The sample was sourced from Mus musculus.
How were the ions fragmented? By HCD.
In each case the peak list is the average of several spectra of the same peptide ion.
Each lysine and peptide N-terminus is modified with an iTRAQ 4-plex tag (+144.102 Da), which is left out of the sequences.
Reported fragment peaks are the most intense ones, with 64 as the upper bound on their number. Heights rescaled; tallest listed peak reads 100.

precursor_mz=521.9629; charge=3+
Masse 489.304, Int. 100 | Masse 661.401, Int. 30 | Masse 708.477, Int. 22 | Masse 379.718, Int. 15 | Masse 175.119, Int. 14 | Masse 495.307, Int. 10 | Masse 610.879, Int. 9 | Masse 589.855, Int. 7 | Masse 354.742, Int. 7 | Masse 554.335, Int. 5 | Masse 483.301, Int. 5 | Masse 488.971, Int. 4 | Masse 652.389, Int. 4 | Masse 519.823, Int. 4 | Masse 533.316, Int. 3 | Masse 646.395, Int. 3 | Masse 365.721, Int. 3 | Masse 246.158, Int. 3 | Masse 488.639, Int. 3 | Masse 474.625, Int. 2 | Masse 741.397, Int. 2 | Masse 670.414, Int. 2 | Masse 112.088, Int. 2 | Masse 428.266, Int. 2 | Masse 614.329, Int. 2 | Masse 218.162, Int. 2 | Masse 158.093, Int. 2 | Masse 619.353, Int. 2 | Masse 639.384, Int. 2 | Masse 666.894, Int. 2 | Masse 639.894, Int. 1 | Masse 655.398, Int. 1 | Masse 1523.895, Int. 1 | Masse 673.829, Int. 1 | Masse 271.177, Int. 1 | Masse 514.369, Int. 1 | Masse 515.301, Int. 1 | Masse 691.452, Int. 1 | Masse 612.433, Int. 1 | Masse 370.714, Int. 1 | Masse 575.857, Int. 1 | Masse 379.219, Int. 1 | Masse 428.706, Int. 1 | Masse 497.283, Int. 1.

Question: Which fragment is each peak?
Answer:
175.119,y1 +R
514.369,y4 +LLL
708.477,y6 +PP
354.742,y6 2+
519.823,y9 2+ +SSR
246.158,b1 +T
428.706,b6 2+
158.093,y1-NH3
271.177,y2-NH3
691.452,y6-NH3
554.335,y10-H3PO4 2+
610.879,y11-H3PO4 2+
428.266,b3-H3PO4
515.301,b4-H3PO4
379.718,b6-H3PO4 2+
533.316,b9-H3PO4 2+
589.855,b10-H3PO4 2+
646.395,b11-H3PO4 2+
218.162,a1
489.304,p-H3PO4 3+
112.088,immonium R-NH3

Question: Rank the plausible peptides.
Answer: TLS[+79.9663]SSRPPLLLR
Match probability: 0.95